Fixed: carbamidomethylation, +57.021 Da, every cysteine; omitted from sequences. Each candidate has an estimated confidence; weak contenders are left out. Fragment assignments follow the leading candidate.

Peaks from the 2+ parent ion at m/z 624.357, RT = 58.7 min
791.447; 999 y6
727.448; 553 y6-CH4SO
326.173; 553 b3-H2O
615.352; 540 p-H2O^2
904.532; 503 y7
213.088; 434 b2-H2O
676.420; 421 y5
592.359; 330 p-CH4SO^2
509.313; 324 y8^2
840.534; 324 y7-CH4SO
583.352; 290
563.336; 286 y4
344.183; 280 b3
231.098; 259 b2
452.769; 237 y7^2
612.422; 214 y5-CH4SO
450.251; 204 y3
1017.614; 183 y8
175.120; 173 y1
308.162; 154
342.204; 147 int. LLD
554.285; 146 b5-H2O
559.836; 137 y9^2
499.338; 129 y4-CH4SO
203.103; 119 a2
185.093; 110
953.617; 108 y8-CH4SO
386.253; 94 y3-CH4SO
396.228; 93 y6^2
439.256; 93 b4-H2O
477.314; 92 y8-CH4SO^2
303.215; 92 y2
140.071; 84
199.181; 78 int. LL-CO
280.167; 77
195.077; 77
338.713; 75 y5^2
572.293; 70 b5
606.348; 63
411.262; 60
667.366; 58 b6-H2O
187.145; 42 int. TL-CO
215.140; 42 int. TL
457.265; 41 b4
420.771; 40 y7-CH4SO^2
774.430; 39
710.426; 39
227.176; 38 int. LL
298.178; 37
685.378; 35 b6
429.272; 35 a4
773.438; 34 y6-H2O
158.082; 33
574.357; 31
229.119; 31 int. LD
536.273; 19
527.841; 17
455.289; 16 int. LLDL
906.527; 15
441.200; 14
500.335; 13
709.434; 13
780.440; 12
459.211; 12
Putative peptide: ETLLDLIM[Oxidation]KR (near certain)
Monoisotopic mass: 1246.6955 Da
Intensity explained: 88%
Bond coverage: 9 of 9
Protein match: Ras-related protein Rab-27B (RAB27B, O00194)
Location: 175-184
Species: Homo sapiens
Precursor neutral mass: 1246.699 Da

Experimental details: The analysed material came from Homo sapiens. Fragmentation: HCD.